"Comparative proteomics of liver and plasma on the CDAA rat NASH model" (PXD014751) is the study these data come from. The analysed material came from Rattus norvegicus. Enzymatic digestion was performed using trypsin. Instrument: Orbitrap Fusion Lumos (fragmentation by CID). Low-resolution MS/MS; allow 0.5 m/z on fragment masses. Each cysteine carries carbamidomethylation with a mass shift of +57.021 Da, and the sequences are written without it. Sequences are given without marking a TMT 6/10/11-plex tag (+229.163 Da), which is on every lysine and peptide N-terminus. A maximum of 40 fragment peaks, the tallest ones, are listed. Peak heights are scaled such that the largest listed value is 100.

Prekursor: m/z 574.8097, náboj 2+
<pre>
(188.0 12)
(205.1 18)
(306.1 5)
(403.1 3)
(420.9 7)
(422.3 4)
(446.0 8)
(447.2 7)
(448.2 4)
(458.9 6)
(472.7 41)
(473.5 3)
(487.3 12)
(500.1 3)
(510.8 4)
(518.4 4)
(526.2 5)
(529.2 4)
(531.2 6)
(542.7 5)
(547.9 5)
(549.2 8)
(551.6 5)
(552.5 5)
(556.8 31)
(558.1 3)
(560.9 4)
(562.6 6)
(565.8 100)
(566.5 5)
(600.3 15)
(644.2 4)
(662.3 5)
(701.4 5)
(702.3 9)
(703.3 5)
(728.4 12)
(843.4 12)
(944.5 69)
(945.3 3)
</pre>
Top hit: TGVIQDTW
Reliability: 0.99
Precursor mass error: -2.4 ppm
Taxon: Rattus norvegicus
Ion assignments: 565.8 precursor-H2O 2+; 944.5 b7; 205.1 y1; 600.3 b4; 843.4 b6; 728.4 b5; 487.3 b3; 188.0 y1-NH3; 549.2 y4; 531.2 y4-H2O; 662.3 y5; 306.1 y2; 644.2 y5-H2O; 403.1 y3-H2O